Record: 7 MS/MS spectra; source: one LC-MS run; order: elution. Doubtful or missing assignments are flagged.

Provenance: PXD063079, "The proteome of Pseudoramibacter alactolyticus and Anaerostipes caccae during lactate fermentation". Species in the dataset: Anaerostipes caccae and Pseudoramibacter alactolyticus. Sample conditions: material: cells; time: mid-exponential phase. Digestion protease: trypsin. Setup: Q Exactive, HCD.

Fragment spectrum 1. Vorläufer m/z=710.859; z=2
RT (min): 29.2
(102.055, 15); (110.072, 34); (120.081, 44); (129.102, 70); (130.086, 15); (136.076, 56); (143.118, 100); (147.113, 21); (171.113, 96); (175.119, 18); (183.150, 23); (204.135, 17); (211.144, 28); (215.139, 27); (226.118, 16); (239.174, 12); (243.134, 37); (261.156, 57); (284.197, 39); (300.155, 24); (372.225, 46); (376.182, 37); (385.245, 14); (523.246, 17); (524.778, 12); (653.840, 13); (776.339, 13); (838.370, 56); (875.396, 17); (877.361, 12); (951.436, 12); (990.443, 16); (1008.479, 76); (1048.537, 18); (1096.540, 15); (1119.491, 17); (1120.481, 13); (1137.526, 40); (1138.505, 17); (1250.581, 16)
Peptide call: AVIEGLSNNFN(+0.98)NK (95%)
Annotated peaks:
m/z 102.055: Imm-E
m/z 120.081: Imm-F
m/z 129.102: y1-H2O
m/z 130.086: y1-NH3
m/z 143.118: a2
m/z 147.113: y1
m/z 171.113: b2
m/z 215.139: IE-CO internal
m/z 243.134: IE internal
m/z 261.156: y2
m/z 284.197: b3
m/z 300.155: IEG internal
m/z 376.182: y3
m/z 523.246: y4
m/z 838.370: y7
m/z 1008.479: y9
m/z 1120.481: y10-NH3
m/z 1137.526: y10

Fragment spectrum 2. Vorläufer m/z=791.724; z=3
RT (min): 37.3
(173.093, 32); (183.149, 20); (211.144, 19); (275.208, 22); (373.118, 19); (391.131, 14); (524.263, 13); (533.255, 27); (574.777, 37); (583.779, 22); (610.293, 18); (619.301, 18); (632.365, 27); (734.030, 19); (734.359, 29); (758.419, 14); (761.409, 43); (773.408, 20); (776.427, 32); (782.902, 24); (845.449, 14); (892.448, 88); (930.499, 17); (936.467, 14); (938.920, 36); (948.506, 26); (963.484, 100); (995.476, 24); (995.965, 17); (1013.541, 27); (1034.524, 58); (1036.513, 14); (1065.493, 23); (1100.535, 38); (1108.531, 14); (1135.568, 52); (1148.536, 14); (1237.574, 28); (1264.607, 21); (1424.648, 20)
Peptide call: TAPILHDTVC(+57.02)ETAAMEEEVKK isolated at M+1 (99%)
Annotated peaks:
m/z 173.093: b2
m/z 183.149: PI-CO internal
m/z 211.144: PI internal
m/z 275.208: y2
m/z 373.118: C(+57.02)ET-H2O internal
m/z 391.131: C(+57.02)ET internal
m/z 610.293: b11-H2O²⁺
m/z 619.301: b11²⁺
m/z 632.365: y5
m/z 734.030: y19³⁺
m/z 734.359: y19³⁺ iso1
m/z 761.409: y6
m/z 892.448: y7
m/z 930.499: b9-H2O
m/z 938.920: y16²⁺
m/z 948.506: b9
m/z 963.484: y8
m/z 995.476: y17²⁺
m/z 1034.524: y9
m/z 1100.535: y19²⁺
m/z 1108.531: b10
m/z 1135.568: y10
m/z 1237.574: b11
m/z 1264.607: y11
m/z 1424.648: y12

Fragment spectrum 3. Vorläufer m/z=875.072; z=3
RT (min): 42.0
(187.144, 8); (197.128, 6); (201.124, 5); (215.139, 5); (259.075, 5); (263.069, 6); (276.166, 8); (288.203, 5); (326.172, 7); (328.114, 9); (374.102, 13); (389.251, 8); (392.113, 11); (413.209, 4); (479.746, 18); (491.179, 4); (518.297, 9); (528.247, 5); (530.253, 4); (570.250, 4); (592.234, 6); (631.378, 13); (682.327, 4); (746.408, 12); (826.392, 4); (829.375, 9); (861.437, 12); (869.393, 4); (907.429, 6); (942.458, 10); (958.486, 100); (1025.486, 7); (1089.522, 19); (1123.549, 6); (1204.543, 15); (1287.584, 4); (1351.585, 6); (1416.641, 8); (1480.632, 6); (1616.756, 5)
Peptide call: ITEADGQNITVEM(+15.99)DMPDDIEITR isolated at M+1 (99%)
Annotated peaks:
m/z 187.144: a2
m/z 197.128: b2-H2O
m/z 201.124: TV internal
m/z 215.139: b2
m/z 263.069: M(+15.99)D internal
m/z 276.166: y2
m/z 326.172: b3-H2O
m/z 328.114: PDD internal
m/z 374.102: EM(+15.99)D-H2O internal
m/z 389.251: y3
m/z 392.113: EM(+15.99)D internal
m/z 479.746: y8²⁺
m/z 491.179: VEM(+15.99)D internal
m/z 518.297: y4
m/z 530.253: b5
m/z 631.378: y5
m/z 746.408: y6
m/z 829.375: b8
m/z 861.437: y7
m/z 942.458: b9
m/z 958.486: y8
m/z 1025.486: b10-H2O
m/z 1089.522: y9
m/z 1204.543: y10
m/z 1287.584: y11-CH4SO
m/z 1351.585: y11
m/z 1416.641: y12-CH4SO
m/z 1480.632: y12
m/z 1616.756: y14-CH4SO

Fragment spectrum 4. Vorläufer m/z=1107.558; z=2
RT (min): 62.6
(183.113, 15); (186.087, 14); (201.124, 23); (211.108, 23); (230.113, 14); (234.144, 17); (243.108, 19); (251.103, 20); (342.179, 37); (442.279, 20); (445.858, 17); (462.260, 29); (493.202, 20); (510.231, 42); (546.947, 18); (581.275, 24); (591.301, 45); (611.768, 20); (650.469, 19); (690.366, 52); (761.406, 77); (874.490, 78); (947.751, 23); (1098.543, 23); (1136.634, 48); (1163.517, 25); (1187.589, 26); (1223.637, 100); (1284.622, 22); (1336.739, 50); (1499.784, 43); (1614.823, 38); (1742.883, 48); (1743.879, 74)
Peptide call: EVGGQGADYLSYVLAVEEVSK isolated at M+1 (99%)
Annotated peaks:
m/z 186.087: GQ internal
m/z 201.124: a2
m/z 211.108: b2-H2O
m/z 234.144: y2
m/z 243.108: GGQ internal
m/z 251.103: SY internal
m/z 342.179: VGGQ internal
m/z 462.260: y4
m/z 510.231: b6-H2O
m/z 581.275: b7-H2O
m/z 591.301: y5
m/z 690.366: y6
m/z 761.406: y7
m/z 874.490: y8
m/z 1098.543: prec-NH3²⁺
m/z 1136.634: y10
m/z 1223.637: y11
m/z 1336.739: y12
m/z 1499.784: y13
m/z 1614.823: y14
m/z 1742.883: y16
m/z 1743.879: y16 iso1

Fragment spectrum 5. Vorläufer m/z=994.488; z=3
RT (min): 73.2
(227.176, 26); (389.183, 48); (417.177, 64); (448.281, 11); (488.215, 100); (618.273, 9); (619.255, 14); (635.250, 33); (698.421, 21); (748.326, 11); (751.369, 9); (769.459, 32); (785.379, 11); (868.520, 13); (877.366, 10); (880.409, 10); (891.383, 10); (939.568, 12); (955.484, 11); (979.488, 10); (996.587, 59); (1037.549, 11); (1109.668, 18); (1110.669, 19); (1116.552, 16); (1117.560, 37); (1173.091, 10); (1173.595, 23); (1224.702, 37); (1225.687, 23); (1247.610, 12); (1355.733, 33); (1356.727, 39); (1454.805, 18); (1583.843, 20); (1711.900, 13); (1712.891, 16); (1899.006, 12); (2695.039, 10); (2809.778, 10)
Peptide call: QTGFAMLC(+57.02)SSSVQEVMDLGAVAHLSTIK isolated at M+1 (40%); alternatively QTGFAMLC(+57.02)SSSVQ(+0.98)EVMDLGAVAHLSTIK (25%); alternatively Q(+0.98)TGFAMLC(+57.02)SSSVQEVMDLGAVAHLSTIK (20%)
Annotated peaks for the leading candidate:
m/z 417.177: b4-NH3
m/z 448.281: y4
m/z 488.215: b5-NH3
m/z 618.273: b6-H2O
m/z 619.255: b6-NH3
m/z 698.421: y6
m/z 769.459: y7
m/z 868.520: y8
m/z 891.383: b8-H2O
m/z 939.568: y9
m/z 996.587: y10
m/z 1109.668: y11
m/z 1110.669: y11 iso1
m/z 1116.552: y21²⁺
m/z 1173.091: y22²⁺
m/z 1173.595: y22²⁺ iso1
m/z 1224.702: y12
m/z 1355.733: y13
m/z 1356.727: y13 iso1
m/z 1454.805: y14
m/z 1583.843: y15
m/z 1711.900: y16
m/z 1712.891: y16 iso1

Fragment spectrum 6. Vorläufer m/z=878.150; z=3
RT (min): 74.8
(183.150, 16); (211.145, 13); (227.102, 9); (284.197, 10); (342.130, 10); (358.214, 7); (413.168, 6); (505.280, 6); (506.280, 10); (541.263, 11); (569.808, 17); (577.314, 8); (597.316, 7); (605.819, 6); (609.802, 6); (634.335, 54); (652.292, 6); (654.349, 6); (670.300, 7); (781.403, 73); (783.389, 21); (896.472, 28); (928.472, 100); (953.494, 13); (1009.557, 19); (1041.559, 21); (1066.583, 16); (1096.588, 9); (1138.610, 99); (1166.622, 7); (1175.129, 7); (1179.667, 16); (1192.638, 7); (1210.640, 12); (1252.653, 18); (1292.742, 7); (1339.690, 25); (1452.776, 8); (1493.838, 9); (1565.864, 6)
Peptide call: GLLPEDAKEILLSNPLFFGATMVR isolated at M+1 (99%)
Annotated peaks:
m/z 183.150: LP-CO internal
m/z 211.145: LP internal
m/z 227.102: PE internal
m/z 284.197: b3
m/z 342.130: PED internal
m/z 358.214: PLF internal
m/z 413.168: PEDA internal
m/z 505.280: PLFF internal
m/z 506.280: y4
m/z 541.263: PEDAK internal
m/z 569.808: y10²⁺
m/z 577.314: y5
m/z 634.335: y6
m/z 781.403: y7
m/z 928.472: y8
m/z 953.494: b9
m/z 1041.559: y9
m/z 1066.583: b10
m/z 1138.610: y10
m/z 1179.667: b11
m/z 1252.653: y11
m/z 1292.742: b12
m/z 1339.690: y12
m/z 1452.776: y13
m/z 1493.838: b14
m/z 1565.864: y14

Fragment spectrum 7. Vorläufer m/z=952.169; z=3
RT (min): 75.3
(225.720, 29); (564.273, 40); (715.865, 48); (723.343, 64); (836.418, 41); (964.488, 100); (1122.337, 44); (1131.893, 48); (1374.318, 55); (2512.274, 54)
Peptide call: HGQTLDALQYLTSLFVNKESEAFIK isolated at M+2 (55%)
Annotated peaks:
m/z 564.273: b10²⁺
m/z 723.343: b7
m/z 836.418: b8
m/z 964.488: b9